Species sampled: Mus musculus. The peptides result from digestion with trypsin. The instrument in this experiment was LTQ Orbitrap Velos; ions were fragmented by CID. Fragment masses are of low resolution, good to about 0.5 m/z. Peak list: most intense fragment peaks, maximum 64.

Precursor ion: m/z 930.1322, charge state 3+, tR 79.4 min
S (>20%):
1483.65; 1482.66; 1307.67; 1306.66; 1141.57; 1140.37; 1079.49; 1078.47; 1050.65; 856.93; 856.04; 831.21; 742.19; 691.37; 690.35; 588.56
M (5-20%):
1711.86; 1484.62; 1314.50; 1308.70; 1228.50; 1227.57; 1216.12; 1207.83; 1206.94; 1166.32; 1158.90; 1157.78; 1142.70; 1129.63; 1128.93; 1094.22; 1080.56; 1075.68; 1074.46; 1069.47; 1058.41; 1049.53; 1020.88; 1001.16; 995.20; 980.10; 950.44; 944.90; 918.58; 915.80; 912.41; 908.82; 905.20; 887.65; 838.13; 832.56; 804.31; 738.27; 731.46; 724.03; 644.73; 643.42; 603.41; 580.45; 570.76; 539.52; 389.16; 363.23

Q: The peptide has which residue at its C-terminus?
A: Arginine, written R.

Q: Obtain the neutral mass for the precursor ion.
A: 2787.375 Da, obtained as 3 × (m/z − 1.00728).

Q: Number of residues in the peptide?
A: Its length is 23 residues.

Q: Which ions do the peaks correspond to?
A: 603.41 y6; 831.21 y7; 1140.37 y10; 570.76 y10++; 1227.57 y11; 1314.50 y12; 1482.66 y14; 742.19 y14++; 856.04 y16++; 690.35 b4; 950.44 b6; 1078.47 b7; 588.56 b8++; 1306.66 b9; 738.27 b11++; 1128.93 b18++; 1307.67 b22++; 691.37 b4 isotope; 1079.49 b7 isotope; 1141.57 y10 isotope; 1228.50 y11 isotope

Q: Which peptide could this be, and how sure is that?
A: {"[TMT6plex]-VM[Oxidation]TIPYQPMPASSPVIC[Nethylmaleimide]AGGQDR": "99%"}

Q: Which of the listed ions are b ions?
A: b4, b6, b7, b8, b9, b11, b18 and b22.